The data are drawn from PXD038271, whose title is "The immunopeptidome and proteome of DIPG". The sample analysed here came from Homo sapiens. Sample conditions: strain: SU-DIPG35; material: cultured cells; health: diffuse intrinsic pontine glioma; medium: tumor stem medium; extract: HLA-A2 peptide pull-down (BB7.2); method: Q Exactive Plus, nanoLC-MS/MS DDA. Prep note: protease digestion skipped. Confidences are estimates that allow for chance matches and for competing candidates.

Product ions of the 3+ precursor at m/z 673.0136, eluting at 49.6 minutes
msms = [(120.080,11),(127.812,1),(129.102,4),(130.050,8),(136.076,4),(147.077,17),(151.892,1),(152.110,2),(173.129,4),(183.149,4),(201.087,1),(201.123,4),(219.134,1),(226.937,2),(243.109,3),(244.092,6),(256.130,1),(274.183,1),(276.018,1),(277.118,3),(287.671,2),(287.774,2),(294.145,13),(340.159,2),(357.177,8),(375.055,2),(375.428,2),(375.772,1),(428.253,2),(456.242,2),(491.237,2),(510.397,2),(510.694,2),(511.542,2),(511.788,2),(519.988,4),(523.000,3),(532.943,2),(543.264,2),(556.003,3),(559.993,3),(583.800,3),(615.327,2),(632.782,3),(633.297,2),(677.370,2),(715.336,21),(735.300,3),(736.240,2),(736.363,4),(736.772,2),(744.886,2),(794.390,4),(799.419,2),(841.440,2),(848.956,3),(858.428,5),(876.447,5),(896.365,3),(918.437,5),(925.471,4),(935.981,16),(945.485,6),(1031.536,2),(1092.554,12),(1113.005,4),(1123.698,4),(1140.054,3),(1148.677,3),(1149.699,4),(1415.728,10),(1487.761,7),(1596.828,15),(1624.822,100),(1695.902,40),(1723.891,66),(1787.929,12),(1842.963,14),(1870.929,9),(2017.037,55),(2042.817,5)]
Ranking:
1) (ac)-STAREQPIFSTRAHVFQ, 99%
Modifications: acetylation on the N-terminus; Chemical formula: C89H137N27O27; Calculated monoisotopic mass: 2016.0177 Da; Matched intensity: 61%; Bond coverage: 8 of 16; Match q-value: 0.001; Source protein: Homer protein homolog 3 (HOMER3, Q9NSC5); Position in protein: 2-18; Species: Homo sapiens; Precursor neutral mass: 2016.019 Da
Peak annotations: 120.08 = imm F, 130.05 = b1, 147.08 = y1, 277.12 = y2-NH3, 294.15 = y2, 715.34 = b6, 794.39 = b7-H2O, 841.44 = y7-NH3, 925.47 = b8, 935.98 = b16++, 945.49 = y8, 1092.55 = y9, 1487.76 = b13, 1596.83 = a14, 1624.82 = b14, 1695.90 = a15, 1723.89 = b15, 1842.96 = a16, 1870.93 = b16